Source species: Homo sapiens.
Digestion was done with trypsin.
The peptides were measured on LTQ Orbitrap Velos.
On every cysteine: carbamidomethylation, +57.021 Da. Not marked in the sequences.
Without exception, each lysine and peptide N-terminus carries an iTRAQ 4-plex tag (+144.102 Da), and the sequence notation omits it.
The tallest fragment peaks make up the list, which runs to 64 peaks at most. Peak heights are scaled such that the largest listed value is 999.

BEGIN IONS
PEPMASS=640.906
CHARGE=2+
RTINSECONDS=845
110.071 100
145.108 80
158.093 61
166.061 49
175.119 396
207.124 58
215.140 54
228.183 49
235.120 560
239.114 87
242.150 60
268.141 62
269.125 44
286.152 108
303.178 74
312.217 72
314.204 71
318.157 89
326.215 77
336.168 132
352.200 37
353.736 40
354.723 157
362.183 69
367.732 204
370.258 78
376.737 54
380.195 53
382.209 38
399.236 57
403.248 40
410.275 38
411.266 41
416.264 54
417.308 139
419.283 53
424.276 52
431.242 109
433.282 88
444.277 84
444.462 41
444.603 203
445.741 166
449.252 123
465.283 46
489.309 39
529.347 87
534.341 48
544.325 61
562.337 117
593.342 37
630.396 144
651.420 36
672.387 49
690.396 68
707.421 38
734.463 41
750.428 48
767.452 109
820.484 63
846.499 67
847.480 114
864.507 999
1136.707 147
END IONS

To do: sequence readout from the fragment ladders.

For the precursor at m/z 640.906 in charge state 2+, the neutral mass is 1279.797 Da.

y ladder, read from the C-terminal end, beginning with water plus a proton (19.018):
y1 175.119: +156.101 = R
y2 303.178: +128.059 = Q
y3 416.264: +113.086 = L/I
y4 529.347: +113.083 = L/I
y5 630.396: +101.049 = T
y6 767.452: +137.056 = H
y7 864.507: +97.055 = P
Delta (MH+ - last y): 416.30 = K(+144.10) with the terminal +144.10

For the b series, read from the N-terminus and start from a proton (1.007):
b1 417.308: +416.301 = K(+144.10) with the terminal +144.10
b3 651.420: +234.112 = maybe A + Y, or F + S, or H + P; order not shown

Result: KPHTLLQR, 1279.797 Da (calculated). Telling L from I takes more than these masses.

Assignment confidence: 99%
Peak assignments: 110.071 imm H; 158.093 y1-NH3; 175.119 y1; 207.124 int(PH-CO); 215.140 int(TL); 235.120 int(PH); 239.114 int(HT); 242.150 int(LQ); 286.152 y2-NH3; 303.178 y2; 318.157 int(PHT-H2O); 336.168 int(PHT); 352.200 int(HTL); 367.732 b4-H2O 2+; 376.737 b4 2+; 399.236 y3-NH3; 416.264 y3; 417.308 b1; 424.276 b5-H2O 2+; 433.282 b5 2+; 449.252 int(PHTL); 465.283 int(HTLL); 529.347 y4; 562.337 int(PHTLL); 630.396 y5; 651.420 b3; 690.396 int(PHTLLQ); 734.463 b4-H2O; 750.428 y6-NH3; 767.452 y6; 846.499 y7-H2O; 847.480 y7-NH3; 864.507 y7